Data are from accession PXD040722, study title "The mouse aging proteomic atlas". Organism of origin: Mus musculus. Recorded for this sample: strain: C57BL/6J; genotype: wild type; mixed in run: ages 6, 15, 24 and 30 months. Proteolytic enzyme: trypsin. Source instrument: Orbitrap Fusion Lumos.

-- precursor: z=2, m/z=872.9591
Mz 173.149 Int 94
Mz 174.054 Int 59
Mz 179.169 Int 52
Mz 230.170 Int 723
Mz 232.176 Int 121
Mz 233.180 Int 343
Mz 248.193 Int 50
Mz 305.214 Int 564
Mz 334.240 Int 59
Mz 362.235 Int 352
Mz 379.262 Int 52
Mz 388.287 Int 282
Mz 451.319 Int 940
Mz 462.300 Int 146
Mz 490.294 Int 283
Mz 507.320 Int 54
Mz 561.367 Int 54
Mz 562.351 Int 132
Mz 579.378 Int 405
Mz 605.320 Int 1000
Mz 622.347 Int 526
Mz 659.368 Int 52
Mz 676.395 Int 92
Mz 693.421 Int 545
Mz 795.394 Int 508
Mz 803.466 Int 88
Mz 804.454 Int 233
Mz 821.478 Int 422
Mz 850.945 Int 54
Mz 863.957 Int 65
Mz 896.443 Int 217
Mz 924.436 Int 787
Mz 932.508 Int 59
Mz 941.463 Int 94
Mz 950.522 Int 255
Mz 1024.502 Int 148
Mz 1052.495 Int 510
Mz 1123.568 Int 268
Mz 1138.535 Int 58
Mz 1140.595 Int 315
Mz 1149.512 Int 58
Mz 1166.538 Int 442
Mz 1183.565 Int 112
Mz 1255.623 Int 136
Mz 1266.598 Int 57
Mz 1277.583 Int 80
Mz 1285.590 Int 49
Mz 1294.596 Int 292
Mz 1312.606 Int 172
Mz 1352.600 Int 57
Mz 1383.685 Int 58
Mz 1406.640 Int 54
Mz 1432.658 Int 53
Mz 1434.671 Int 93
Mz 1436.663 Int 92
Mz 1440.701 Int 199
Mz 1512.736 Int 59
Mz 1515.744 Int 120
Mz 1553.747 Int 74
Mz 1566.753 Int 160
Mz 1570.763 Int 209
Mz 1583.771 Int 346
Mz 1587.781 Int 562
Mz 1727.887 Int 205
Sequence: (tmtpro)-GQDW(kyn)EQNQK(tmtpro) (0.90)
Chemical formula: C62[13C]14H119N17[15N]4O25; Theoretical neutral mass: 1743.9037 Da; Matched intensity: 65%; Bond coverage: 8 of 8; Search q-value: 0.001; Protein: Deaminated glutathione amidase (Nit1, Q8VDK1); Location: 129-137; Organism: Mus musculus; Neutral mass: 1743.904 Da
Identified fragments:
- 451.319: y(1)
- 579.378: y(2)
- 693.421: y(3)
- 821.478: y(4)
- 950.522: y(5)
- 1140.595: y(6)
- 1255.623: y(7)
- 1383.685: y(8)
- 362.235: b(1)
- 490.294: b(2)
- 605.320: b(3)
- 795.394: b(4)
- 924.436: b(5)
- 1052.495: b(6)
- 1166.538: b(7)
- 1294.596: b(8)
- 561.367: y(2)-H2O
- 562.351: y(2)-NH3
- 676.395: y(3)-NH3
- 803.466: y(4)-H2O
- 804.454: y(4)-NH3
- 932.508: y(5)-H2O
- 1123.568: y(6)-NH3
- 1149.512: b(7)-NH3
- 334.240: a(1)
- 462.300: a(2)
- 896.443: a(5)
- 1024.502: a(6)
- 1138.535: a(7)
- 1266.598: a(8)
- 863.957: precursor-H2O^2+
- 305.214: intact tag